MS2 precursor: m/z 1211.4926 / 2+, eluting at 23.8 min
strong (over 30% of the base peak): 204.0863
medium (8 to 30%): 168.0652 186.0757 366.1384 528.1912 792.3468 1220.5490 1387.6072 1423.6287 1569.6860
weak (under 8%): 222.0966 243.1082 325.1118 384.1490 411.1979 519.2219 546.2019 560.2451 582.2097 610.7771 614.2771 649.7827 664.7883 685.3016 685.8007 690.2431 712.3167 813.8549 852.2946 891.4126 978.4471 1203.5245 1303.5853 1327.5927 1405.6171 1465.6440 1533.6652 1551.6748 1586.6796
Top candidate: N[Glycan:HexNAc2Hex4Fuc1]QSVPLSC[Carbamidomethyl]C[Carbamidomethyl]R as its M+1 isotope
Confidence: strong, 90%
Chemical formula: C93H157N19O51S2
Calculated monoisotopic mass: 2419.9717 Da
Protein match: Tetraspanin-3 (TSPAN3, O60637)
Protein positions: 167-176
Neutral mass: 2420.971 Da (M+1 peak)
Matched peaks: 168.07 oxonium HexNAc-2H2O | 186.08 oxonium HexNAc-H2O | 204.09 oxonium HexNAc | 243.11 b2 | 366.14 oxonium HexHexNAc | 411.20 b4-H2O | 528.19 oxonium Hex2HexNAc | 582.21 y4 | 610.78 Y0++ | 712.32 Y1++ | 792.35 y6 | 813.85 Y2++ | 891.41 y7 | 978.45 y8 | 1220.55 Y0 | 1423.63 Y1 | 1569.69 Y1+Fuc

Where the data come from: The sample was sourced from Homo sapiens. Sample conditions: strain: HEK293T; material: TRIM72-bound microvesicle fraction (size exclusion chromatography); genotype: overexpression of 2xStrep-tagged human TRIM72; time: 48 h after transfection; extract: streptactin affinity purification and size exclusion fraction, FASP digest. Digestion protease: trypsin. Setup: Q Exactive, HCD.